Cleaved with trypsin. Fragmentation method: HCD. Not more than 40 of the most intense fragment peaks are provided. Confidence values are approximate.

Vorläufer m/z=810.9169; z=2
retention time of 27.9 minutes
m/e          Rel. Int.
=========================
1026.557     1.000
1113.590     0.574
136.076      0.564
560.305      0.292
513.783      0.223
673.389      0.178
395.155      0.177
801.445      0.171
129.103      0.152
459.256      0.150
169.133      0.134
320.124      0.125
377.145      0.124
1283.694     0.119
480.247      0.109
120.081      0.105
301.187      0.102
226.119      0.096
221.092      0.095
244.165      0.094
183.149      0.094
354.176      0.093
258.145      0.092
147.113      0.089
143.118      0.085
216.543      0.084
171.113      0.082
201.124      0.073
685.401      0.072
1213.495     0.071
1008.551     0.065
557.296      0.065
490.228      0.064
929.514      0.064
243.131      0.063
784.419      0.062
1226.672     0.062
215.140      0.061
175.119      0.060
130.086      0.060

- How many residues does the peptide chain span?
  16 residues in total.

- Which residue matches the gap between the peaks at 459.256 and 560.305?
  The match is threonine (T): gap 101.049, residue mass 101.048.

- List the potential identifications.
  SSYGLSPQQITGTGPK
Assignment confidence: high, 99%
Alternatives: none close

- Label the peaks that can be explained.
  1026.557 → y10
1113.590 → y11
136.076 → imm Y
560.305 → y6
513.783 → y10(2+)
673.389 → y7
395.155 → b4
801.445 → y8
129.103 → y1-18
459.256 → y5
320.124 → b3-18
377.145 → b4-18
1283.694 → y13
301.187 → y3
226.119 → internal PQ
221.092 → internal YG
244.165 → y2
354.176 → internal PQQ
258.145 → internal GLS
147.113 → y1
143.118 → internal GL-28
171.113 → internal GL
201.124 → internal LS
1008.551 → y10-18
557.296 → y11(2+)
490.228 → b5-18
784.419 → y8-17
1226.672 → y12
215.140 → internal IT
130.086 → y1-17

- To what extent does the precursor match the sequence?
  The error is +2.3 ppm, given a calculated m/z of 810.9150.